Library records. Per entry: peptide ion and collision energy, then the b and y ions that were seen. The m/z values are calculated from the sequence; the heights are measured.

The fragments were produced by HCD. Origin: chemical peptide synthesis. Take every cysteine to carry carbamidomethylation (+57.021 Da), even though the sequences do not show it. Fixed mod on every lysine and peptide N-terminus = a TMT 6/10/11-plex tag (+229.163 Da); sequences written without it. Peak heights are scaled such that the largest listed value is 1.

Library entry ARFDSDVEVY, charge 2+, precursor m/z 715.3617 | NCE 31
182.081  0.090 "y1"
281.150  0.060 "y2"
403.722  0.010 "b5^2+"
461.235  0.460 "b6^2+"
510.769  0.090 "b7^2+"
575.291  1.000 "b8^2+"
624.825  0.310 "b9^2+"
719.404  0.030 "b4"
921.463  0.140 "b6"
1020.531  0.060 "b7"
1149.574  0.290 "b8"
1248.642  0.030 "b9"

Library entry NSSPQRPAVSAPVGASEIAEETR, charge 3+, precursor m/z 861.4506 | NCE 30
175.119  0.392 "y1"
276.167  0.948 "y2"
344.213  0.113 "b1"
405.209  0.186 "y3"
431.245  0.103 "b2"
450.248  0.804 "b6^2+"
518.277  0.247 "b3"
583.828  0.175 "b9^2+"
605.289  0.155 "y5"
627.344  0.268 "b10^2+"
629.817  0.320 "y12^2+"
662.862  0.979 "b11^2+"
711.389  0.124 "b12^2+"
718.373  0.299 "y6"
743.389  0.144 "b5"
760.923  0.526 "b13^2+"
789.433  0.402 "b14^2+"
824.952  0.217 "b15^2+"
842.431  0.340 "y17^2+"
868.468  0.258 "b16^2+"
932.989  0.887 "b17^2+"
934.448  0.165 "y8"
989.531  0.371 "b18^2+"
1005.485  0.186 "y9"
1025.050  0.423 "b19^2+"
1033.037  0.299 "y20^2+"
1062.506  0.598 "y10"
1089.571  0.557 "b20^2+"
1120.069  0.289 "y22^2+"
1154.093  1.000 "b21^2+"
1204.616  0.299 "b22^2+"
1258.627  0.670 "y12"
1324.717  0.196 "b11"
1416.697  0.196 "y14"
1683.855  0.289 "y17"

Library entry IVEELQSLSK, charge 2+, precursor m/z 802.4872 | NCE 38
343.254  1.000 "b1"
376.276  0.390 "y1"
442.323  0.480 "b2"
463.308  0.550 "y2"
571.365  0.470 "b3"
576.392  0.270 "y3"
663.424  0.490 "y4"
700.408  0.680 "b4"
791.482  0.340 "y5"
813.492  0.400 "b5"
904.567  0.270 "y6"
941.551  0.300 "b6"
1028.583  0.190 "b7"
1033.609  0.200 "y7"
1141.667  0.060 "b8"
1162.652  0.240 "y8"
1228.699  0.070 "b9"
1261.720  0.280 "y9"

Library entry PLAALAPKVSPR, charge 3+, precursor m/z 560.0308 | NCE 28
175.119  0.200 "y1"
272.172  0.180 "y2"
359.204  0.080 "y3"
440.307  0.170 "b2"
456.795  1.000 "y6^2+"
458.272  0.060 "y4"
492.314  0.330 "y7^2+"
511.344  0.200 "b3"
548.856  0.160 "y8^2+"
582.381  0.360 "b4"
584.374  0.330 "y9^2+"
610.910  0.200 "b8^2+"
619.893  0.320 "y10^2+"
660.444  0.200 "b9^2+"
676.435  0.080 "y11^2+"
695.465  0.250 "b5"
703.960  0.330 "b10^2+"
766.502  0.220 "b6"
912.583  0.160 "y6"
983.620  0.050 "y7"

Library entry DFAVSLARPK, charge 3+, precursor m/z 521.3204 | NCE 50
237.168  0.040 "y2^2+"
345.197  0.750 "b1"
376.276  0.390 "y1"
473.328  0.850 "y2"
492.266  0.690 "b2"
563.303  1.000 "b3"
609.382  0.010 "y9^2+"
662.371  0.380 "b4"
700.467  0.020 "y4"
749.403  0.260 "b5"
813.551  0.020 "y5"
862.487  0.040 "b6"
900.583  0.060 "y6"
933.524  0.020 "b7"
999.651  0.030 "y7"
1070.688  0.020 "y8"

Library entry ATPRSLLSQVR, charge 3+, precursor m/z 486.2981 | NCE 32
175.119  0.810 "y1"
245.143  0.010 "y4^2+"
274.187  0.060 "y2"
301.207  0.100 "b1"
301.685  0.040 "y5^2+"
328.208  0.490 "b4^2+"
358.227  0.090 "y6^2+"
371.724  0.110 "b5^2+"
402.255  0.530 "b2"
428.266  0.110 "b6^2+"
484.808  0.220 "b7^2+"
489.278  0.590 "y4"
528.320  0.410 "y9^2+"
592.353  1.000 "b9^2+"
602.362  0.560 "y5"
641.888  0.470 "b10^2+"
715.446  0.210 "y6"
802.478  0.450 "y7"
1055.641  0.030 "b8"
1183.700  0.050 "b9"